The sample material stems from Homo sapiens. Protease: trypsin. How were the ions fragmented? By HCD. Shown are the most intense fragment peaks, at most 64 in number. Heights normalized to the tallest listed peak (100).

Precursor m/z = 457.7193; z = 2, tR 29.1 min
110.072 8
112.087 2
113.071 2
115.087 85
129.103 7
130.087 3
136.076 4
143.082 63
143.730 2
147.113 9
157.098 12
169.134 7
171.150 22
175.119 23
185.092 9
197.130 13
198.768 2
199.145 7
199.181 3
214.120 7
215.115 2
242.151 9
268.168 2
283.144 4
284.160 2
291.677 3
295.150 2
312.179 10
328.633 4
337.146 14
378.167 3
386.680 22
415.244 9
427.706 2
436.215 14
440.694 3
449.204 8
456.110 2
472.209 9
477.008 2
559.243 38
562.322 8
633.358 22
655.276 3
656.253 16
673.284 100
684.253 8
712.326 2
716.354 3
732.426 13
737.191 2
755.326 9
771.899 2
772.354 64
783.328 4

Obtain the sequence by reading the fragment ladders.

The precursor ion (m/z 457.7193, charge 2+) has a neutral mass of 913.424 Da.

For the y series, read from the C-terminus and start from water plus a proton (19.018):
y1 175.119: +156.101 = R
y2 312.179: +137.060 = H
y3 472.209: +160.030 = C(+57.02)
y4 559.243: +87.034 = S
y5 673.284: +114.041 = N
y6 772.354: +99.070 = V
Taking the last y ion from MH+ leaves 142.08 = tentatively A + A

The b series is read from the N-terminus and starts from a proton (1.007):
b(n) 143.082: +142.075 = tentatively A + A
b(n) 242.151: +99.069 = V

From these steps alone: {142.075}VNSC(+57.02)HR.

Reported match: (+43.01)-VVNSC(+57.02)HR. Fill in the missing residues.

142.075 Da is (+43.01)-V, whose residues add up to 142.074.
Whole peptide: calculated 913.419 Da, measured 913.424.

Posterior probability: 0.99
Peak assignments:
- imm H, 110.072
- imm R-NH3, 112.087
- a1, 115.087
- b1, 143.082
- y1, 175.119
- internal-VN, 214.120
- b2, 242.151
- y2-NH3, 295.150
- y2, 312.179
- y5-NH3++, 328.633
- y5++, 337.146
- y6-NH3++, 378.167
- y6++, 386.680
- p-NH3++, 449.204
- y3, 472.209
- y4, 559.243
- y5-H2O, 655.276
- y5-NH3, 656.253
- y5, 673.284
- y6-NH3, 755.326
- y6, 772.354